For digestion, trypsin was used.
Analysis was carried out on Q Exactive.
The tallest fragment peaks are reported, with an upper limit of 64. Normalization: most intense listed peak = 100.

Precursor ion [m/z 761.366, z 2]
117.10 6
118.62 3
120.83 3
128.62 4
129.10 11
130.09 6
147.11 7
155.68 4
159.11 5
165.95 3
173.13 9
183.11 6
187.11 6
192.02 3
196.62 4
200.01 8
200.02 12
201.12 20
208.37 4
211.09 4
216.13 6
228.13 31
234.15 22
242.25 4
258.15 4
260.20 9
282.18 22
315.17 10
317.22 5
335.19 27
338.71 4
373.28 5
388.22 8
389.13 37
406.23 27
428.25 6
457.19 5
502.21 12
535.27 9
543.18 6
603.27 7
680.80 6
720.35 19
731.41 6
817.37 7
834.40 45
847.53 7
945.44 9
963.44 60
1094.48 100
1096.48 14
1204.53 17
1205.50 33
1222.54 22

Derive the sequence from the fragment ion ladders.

In neutral form, the 2+ precursor at m/z 761.366 has a mass of 1520.717 Da.

y ladder, read from the C-terminal end, beginning with water plus a proton (19.018):
y1 147.11: +128.09 = K
y2 234.15: +87.04 = S
y3 335.19: +101.04 = T
y4 406.23: +71.04 = A
y5 535.27: +129.04 = E
y7 720.35: +185.08 = possibly A + N, or G + Q (order not shown)
y8 834.40: +114.05 = N
y9 963.44: +129.04 = E
y10 1094.48: +131.04 = M
y11 1222.54: +128.06 = Q
What remains between the final y ion and the whole peptide (MH+)? 299.18 = a gap that this step does not resolve

b ladder from the N-terminus, baseline proton = 1.007:
b2 201.12: +200.11 = possibly L/I + S, or T + V (order not shown)
b4 428.25: +227.13 = possibly A + R, or L/I + N, or Q + V (order not shown)

Given the precursor mass, the b ion at 201.12 and the y ion at 1222.54 break bonds that are 99.07 apart: V

Partial sequence: <gap 200.11>VQMEN<gap 185.08>EATSK.

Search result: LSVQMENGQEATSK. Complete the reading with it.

LS weighs 200.116, for the gap of 200.11.
GQ weighs 185.080, for the gap of 185.08.
Whole peptide: calculated 1520.714 Da, measured 1520.717.

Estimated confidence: 99%
Fragment annotation:
* 129.10 = y1-H2O
* 130.09 = y1-NH3
* 147.11 = y1
* 159.11 = SV-CO internal
* 173.13 = a2
* 183.11 = b2-H2O
* 187.11 = SV internal
* 201.12 = b2
* 216.13 = y2-H2O
* 228.13 = VQ internal
* 234.15 = y2
* 282.18 = b3-H2O
* 315.17 = SVQ internal
* 335.19 = y3
* 388.22 = y4-H2O
* 406.23 = y4
* 428.25 = b4
* 535.27 = y5
* 720.35 = y7
* 817.37 = y8-NH3
* 834.40 = y8
* 945.44 = y9-H2O
* 963.44 = y9
* 1094.48 = y10
* 1204.53 = y11-H2O
* 1205.50 = y11-NH3
* 1222.54 = y11